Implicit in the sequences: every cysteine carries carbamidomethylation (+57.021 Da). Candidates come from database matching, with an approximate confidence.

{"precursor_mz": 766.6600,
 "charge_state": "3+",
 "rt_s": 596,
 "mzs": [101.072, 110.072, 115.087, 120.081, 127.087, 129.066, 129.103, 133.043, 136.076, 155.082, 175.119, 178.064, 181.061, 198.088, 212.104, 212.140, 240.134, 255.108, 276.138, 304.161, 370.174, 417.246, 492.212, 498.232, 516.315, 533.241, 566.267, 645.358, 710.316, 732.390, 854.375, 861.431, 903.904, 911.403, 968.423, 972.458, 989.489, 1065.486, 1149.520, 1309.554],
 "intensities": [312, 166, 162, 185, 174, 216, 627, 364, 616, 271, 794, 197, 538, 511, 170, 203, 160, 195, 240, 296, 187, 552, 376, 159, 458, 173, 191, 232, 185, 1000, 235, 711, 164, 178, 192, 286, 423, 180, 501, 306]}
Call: M[+15.9949]KESPGSQQCCQESEVLER
Posterior probability: 90%
Error: -6.1 ppm
Explained intensity: 60%
Cleavages seen: 12 of 18
Measured neutral mass: 2296.958 Da
Stretches of unproven order: M1-K2, E3-S4, P5-Q9
Peaks accounted for:
- immonium Q, 101.072
- int PG-CO, 127.087
- immonium C(cam), 133.043
- int PG, 155.082
- y1, 175.119
- b2-CH4SO, 212.140
- b2, 276.138
- y2, 304.161
- int PGSQ, 370.174
- y3, 417.246
- b4, 492.212
- int PGSQQ, 498.232
- y4, 516.315
- y5, 645.358
- y6, 732.390
- y7, 861.431
- y8-NH3, 972.458
- y8, 989.489
- y9, 1149.520
- y10, 1309.554

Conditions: The material is from Homo sapiens. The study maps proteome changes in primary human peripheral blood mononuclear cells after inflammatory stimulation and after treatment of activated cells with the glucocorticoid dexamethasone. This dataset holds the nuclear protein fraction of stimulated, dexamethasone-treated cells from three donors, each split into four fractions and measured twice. Experimental condition: material: peripheral blood mononuclear cells; treatment: inflammatory stimulation plus dexamethasone; extract: nuclear proteins; method: Q Exactive LC-MS/MS. Protease for the digest: trypsin. The experiment used HCD for fragmentation.